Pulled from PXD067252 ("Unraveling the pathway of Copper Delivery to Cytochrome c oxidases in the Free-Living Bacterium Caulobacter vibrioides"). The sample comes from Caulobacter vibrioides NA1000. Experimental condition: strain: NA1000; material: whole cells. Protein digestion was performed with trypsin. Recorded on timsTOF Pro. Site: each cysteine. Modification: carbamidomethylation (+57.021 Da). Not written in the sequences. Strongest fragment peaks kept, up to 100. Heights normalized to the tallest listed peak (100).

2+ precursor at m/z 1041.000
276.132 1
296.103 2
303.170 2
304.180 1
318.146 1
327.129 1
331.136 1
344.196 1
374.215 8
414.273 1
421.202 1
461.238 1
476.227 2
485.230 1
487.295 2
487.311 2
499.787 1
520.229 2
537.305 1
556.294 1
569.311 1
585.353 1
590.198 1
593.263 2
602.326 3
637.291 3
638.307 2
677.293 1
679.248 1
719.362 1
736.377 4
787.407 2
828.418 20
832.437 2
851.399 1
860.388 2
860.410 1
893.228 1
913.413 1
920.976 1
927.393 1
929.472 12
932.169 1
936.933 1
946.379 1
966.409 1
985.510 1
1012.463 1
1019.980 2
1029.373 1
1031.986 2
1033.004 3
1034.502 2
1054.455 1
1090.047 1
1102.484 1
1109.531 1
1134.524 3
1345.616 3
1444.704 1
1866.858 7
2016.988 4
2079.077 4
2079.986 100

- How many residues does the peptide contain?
  The peptide has 19 residues.

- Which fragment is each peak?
  y4 = 374.215, y5 = 487.295, y6 = 602.326, y8 = 828.418, y9 = 929.472, y13 = 1345.616, y14 = 1444.704, y16^2 = 860.388, y17 = 1866.858, b5 = 637.291, b6 = 736.377, b7 = 851.399, b8 = 966.409, b3-18 = 344.196, b10-18 = 1134.524, precursor-18^2 = 1031.986

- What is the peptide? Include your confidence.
  LTFQM(ox)VDDSVTPEDIAAGR
Probability correct: 99%
Alternatives: -

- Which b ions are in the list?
  b5, b6, b7 and b8.